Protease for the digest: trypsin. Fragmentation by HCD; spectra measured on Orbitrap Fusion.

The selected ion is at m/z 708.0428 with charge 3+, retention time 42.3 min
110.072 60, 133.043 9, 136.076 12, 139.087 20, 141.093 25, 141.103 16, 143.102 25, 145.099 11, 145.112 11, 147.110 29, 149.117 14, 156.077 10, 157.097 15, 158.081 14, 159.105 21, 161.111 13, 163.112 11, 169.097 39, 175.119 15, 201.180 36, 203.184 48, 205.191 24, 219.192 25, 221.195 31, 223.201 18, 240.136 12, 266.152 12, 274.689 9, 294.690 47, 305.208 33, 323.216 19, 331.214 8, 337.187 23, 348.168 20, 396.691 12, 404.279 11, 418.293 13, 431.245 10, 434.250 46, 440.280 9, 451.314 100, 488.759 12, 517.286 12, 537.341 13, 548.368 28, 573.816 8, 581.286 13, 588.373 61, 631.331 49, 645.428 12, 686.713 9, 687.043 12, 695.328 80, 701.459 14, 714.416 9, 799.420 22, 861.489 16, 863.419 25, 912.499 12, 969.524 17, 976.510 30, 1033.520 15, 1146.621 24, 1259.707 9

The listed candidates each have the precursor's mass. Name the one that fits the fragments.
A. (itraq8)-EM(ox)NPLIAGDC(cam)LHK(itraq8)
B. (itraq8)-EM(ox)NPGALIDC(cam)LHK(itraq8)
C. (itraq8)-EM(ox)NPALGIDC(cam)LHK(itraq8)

(itraq8)-EM(ox)NPALGIDC(cam)LHK(itraq8), labeled C.

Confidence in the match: confident
What each peak is:
immonium H 110.072
immonium C(cam) 133.043
int. PA 169.097
y2^2+ 294.690
cleaved tag 305.208
y4^2+ 431.245
b1 434.250
y1 451.314
y5^2+ 488.759
b2-64 517.286
y7^2+ 573.816
b2 581.286
y2 588.373
b3-64 631.331
p-64^3+ 686.713
p-64^3+ isotope 687.043
b3 695.328
y3 701.459
b5-64 799.420
y4 861.489
b5 863.419
b6-64 912.499
b7-64 969.524
b6 976.510
b7 1033.520
b8 1146.621
y8 1259.707